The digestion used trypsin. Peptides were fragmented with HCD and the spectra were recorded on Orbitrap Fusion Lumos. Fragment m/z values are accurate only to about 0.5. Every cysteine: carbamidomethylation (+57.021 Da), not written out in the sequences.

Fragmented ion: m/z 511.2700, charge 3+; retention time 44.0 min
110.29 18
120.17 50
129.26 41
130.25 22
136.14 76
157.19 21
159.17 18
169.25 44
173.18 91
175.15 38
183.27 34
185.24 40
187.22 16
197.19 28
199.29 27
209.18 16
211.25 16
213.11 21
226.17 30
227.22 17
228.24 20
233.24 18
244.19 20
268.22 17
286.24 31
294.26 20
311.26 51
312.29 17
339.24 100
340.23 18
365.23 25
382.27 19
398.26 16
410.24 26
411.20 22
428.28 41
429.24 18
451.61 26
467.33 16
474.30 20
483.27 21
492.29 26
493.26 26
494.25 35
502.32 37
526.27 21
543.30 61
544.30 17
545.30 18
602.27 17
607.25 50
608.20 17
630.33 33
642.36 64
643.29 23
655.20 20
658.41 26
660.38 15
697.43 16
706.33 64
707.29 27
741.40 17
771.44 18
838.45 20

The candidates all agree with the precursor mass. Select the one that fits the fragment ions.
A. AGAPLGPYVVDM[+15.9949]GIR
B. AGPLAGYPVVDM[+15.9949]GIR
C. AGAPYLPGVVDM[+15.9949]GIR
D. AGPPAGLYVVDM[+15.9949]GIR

B fits best.

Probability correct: 0.99
Peak identities:
imm Y	136.14
y3++	173.18
y1+	175.15
b3+	226.17
b4+	339.24
a5+	382.27
b5+	410.24
b6+	467.33
y4-H2O+	474.30
y4+	492.29
y5+	607.25
y5+ isotope	608.20
b7+	630.33
y6+	706.33
y6+ isotope	707.29